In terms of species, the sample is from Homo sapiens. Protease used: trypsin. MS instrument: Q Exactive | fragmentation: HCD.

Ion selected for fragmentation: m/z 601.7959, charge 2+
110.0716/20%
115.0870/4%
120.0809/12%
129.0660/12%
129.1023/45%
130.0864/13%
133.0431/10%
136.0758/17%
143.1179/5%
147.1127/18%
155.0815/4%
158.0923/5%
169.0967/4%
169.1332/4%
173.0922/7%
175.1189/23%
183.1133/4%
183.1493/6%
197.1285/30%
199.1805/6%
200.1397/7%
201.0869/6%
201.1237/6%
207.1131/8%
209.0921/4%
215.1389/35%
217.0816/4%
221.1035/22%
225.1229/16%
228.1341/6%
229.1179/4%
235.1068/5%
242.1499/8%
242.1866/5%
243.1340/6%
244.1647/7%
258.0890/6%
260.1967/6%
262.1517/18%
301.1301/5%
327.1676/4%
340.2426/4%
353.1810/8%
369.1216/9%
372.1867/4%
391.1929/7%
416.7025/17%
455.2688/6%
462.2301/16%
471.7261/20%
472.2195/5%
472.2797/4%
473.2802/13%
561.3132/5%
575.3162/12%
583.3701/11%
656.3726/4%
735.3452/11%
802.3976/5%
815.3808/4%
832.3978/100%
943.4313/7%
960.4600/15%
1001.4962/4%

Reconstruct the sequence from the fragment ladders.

Taking the precursor at m/z 601.7959 with its charge of 2+, we get a neutral mass of 1201.577 Da.

We read the y series from the C-terminus, starting from water plus a proton (19.018):
y1 175.1189: +156.1011 = R
y2 262.1517: +87.0328 = S
y3 391.1929: +129.0412 = E
y4 462.2301: +71.0372 = A
y5 575.3162: +113.0861 = L/I
y6 735.3452: +160.0290 = C(+57.02)
y7 832.3978: +97.0526 = P
y8 960.4600: +128.0622 = Q
Subtract the last y ion from the whole peptide (MH+): 242.12 = a gap (could be E + L/I, or K + N, in either order)

Combined: {242.12}QPC[Carbamidomethyl]LAESR. These steps give only the mass of each gap. L stands for leucine or isoleucine, which have the same mass.

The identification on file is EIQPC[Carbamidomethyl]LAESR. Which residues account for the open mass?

The gap of 242.12 is EI, calculated 242.127.
Total: 1201.576 Da calculated, 1201.577 Da from the precursor.

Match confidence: 0.99
What each peak is:
* 133.0431 = imm C(cam)
* 158.0923 = y1-NH3
* 173.0922 = internal-AE-CO
* 175.1189 = y1
* 201.0869 = internal-AE
* 215.1389 = a2
* 217.0816 = internal-ES
* 225.1229 = b2-H2O
* 242.1499 = internal-IQ
* 243.1340 = b2
* 258.0890 = internal-PC[Carbamidomethyl]
* 262.1517 = y2
* 353.1810 = b3-H2O
* 391.1929 = y3
* 416.7025 = y7 2+
* 462.2301 = y4
* 471.7261 = y8-H2O 2+
* 472.2195 = y8-NH3 2+
* 575.3162 = y5
* 735.3452 = y6
* 832.3978 = y7
* 943.4313 = y8-NH3
* 960.4600 = y8